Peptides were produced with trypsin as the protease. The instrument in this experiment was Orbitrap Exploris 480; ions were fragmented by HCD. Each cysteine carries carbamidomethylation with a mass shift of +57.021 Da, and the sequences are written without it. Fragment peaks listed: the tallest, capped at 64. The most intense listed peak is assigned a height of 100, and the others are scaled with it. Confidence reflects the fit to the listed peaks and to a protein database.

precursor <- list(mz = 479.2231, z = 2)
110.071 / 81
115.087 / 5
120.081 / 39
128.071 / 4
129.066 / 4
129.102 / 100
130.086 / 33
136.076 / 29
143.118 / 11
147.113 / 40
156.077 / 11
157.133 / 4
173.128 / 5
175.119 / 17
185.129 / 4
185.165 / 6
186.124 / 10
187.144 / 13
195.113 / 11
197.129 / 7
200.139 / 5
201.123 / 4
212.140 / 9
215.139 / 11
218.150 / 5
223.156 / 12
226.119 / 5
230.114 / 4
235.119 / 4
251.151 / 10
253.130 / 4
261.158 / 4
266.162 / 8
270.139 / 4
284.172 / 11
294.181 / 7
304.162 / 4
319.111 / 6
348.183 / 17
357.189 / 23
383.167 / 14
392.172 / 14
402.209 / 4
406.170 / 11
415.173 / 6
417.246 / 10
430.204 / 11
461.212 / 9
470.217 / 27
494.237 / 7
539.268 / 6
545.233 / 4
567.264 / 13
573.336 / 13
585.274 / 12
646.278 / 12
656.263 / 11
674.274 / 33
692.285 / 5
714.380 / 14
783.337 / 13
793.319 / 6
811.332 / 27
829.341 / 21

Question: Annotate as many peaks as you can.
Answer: y1 (147.113) | y2 (284.172) | y6^2 (357.189) | b5 (545.233) | b6 (674.274) | b7 (811.332) | b7^2 (406.170) | y1-H2O (129.102) | y1-NH3 (130.086) | y2-H2O (266.162) | y6-H2O^2 (348.183) | b6-H2O (656.263) | b7-H2O (793.319) | a6 (646.278) | a7 (783.337) | prec-H2O^2 (470.217) | internal-SRGE (430.204) | imm. H (110.071)

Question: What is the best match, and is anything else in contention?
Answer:
#1 EDSRGEHK (85%)
#2 EDRSGEHK (5%)
The peaks leave doubt about the order of one residue pair.

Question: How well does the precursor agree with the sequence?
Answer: Calculated m/z 479.2229 implies an error of +0.5 ppm.

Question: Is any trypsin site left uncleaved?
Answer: Yes, 1; the enzyme did not cut after R4.

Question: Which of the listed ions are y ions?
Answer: y1, y2 and y6.